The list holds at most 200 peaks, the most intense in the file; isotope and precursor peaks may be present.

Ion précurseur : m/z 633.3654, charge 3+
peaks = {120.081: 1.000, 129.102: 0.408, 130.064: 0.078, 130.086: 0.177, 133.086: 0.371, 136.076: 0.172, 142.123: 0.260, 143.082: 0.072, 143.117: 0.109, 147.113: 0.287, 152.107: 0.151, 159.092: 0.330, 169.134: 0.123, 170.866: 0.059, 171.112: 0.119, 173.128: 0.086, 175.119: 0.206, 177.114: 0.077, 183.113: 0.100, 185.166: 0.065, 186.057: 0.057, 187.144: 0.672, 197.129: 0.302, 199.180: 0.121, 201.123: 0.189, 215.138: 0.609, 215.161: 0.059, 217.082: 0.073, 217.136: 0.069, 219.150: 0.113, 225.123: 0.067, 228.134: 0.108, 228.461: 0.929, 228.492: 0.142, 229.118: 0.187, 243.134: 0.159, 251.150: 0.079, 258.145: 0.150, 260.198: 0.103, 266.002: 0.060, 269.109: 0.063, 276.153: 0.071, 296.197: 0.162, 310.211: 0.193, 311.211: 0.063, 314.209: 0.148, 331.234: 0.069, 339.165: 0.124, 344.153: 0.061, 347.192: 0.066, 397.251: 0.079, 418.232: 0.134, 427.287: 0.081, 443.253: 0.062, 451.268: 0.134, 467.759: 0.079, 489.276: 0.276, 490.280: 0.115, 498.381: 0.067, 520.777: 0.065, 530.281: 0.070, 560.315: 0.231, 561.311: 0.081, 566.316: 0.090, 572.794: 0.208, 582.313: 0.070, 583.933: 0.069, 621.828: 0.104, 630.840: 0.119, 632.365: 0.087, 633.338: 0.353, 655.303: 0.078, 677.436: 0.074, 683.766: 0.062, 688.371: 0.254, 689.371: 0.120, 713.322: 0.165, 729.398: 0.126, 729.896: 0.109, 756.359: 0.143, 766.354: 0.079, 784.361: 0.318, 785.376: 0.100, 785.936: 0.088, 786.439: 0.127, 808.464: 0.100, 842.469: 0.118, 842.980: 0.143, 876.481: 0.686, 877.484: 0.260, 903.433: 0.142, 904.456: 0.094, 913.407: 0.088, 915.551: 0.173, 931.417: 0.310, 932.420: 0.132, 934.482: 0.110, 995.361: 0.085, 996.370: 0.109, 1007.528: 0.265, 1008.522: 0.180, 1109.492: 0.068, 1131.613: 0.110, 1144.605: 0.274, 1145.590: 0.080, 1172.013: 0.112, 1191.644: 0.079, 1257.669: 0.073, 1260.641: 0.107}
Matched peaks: y1 at 147.11, y2 at 276.15, y3 at 347.19, y4 at 418.23, y8 at 876.48, y9 at 1007.53, y10^2+ at 572.79, y11 at 1257.67, y13^2+ at 729.40, y14^2+ at 785.94, y15^2+ at 842.47, b2 at 215.14, y1-H2O at 129.10, y1-NH3 at 130.09, y2-H2O at 258.15, b2-H2O at 197.13, b3-H2O at 310.21, a2 at 187.14, int. LLS-H2O at 296.20, int. LLS at 314.21, int. SLLH at 451.27, imm. F at 120.08, b3-H2O iso1 at 311.21, y13^2+ iso1 at 729.90, y14^2+ iso1 at 786.44, y8 iso1 at 877.48
Top candidate: LTLLSLLHMPFTIAAEK (confidence 0.99)
Modified residues: none | Error: -0.2 ppm | Cleavages seen: 11 of 16 | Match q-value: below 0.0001 | Protein match: Antigen peptide transporter 2 (TAP2, Q03519) | Measured neutral mass: 1897.074 Da | Residues the ladder does not order: L1-T2, S5-L6, P10-I13

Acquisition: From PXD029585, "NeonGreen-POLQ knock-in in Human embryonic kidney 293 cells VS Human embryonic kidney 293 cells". organism=Homo sapiens. Experimental condition: strain: HEK-293T; material: nuclear extract; extract: mNeonGreen-Trap immunoprecipitation. Protein cleavage by trypsin. Instrument used: Orbitrap Exploris 480. Fragmentation used: HCD.